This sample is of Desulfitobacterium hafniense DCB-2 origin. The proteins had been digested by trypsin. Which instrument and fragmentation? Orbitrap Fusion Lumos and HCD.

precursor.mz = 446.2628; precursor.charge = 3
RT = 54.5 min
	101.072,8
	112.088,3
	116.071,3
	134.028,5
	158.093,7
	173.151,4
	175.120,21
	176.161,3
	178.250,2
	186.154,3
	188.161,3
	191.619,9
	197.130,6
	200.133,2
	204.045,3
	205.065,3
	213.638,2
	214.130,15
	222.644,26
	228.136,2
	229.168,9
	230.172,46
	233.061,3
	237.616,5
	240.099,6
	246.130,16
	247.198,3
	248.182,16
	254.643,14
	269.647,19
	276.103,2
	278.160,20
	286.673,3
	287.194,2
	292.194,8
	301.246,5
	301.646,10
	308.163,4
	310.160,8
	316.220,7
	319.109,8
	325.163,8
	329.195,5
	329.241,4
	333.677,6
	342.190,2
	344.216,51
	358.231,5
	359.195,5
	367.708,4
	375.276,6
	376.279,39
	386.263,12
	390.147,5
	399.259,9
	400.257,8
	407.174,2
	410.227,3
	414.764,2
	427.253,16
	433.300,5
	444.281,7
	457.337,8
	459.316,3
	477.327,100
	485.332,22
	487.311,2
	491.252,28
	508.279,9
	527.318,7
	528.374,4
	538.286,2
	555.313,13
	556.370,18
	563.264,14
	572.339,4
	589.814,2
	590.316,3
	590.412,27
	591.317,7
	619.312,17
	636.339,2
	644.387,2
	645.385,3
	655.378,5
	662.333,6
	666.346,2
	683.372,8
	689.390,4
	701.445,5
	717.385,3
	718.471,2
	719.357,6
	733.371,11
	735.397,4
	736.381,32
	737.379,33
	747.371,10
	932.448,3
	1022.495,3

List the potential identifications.
(tmt)-NM(ox)QQITK(tmt) - 0.99

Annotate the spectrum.
imm Q (101.072); whole tag (230.172); y(3)-NH3²⁺ (287.194); a(1) (316.220); b(1) (344.216); y(1) (376.279); y(5)-H2O²⁺ (414.764); b(2)-CH4SO (427.253); y(2)-H2O (459.316); y(2) (477.327); b(2) (491.252); b(3)-CH4SO (555.313); y(3) (590.412); a(3) (591.317); b(3) (619.312); b(4)-CH4SO (683.372); y(4)-NH3 (701.445); y(4) (718.471); b(4) (747.371)

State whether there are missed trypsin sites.
No.

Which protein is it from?
ATP synthase gamma chain (atpG, B8FZ35), residues 16 to 22.

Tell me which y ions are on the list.
y1, y2, y3 and y4.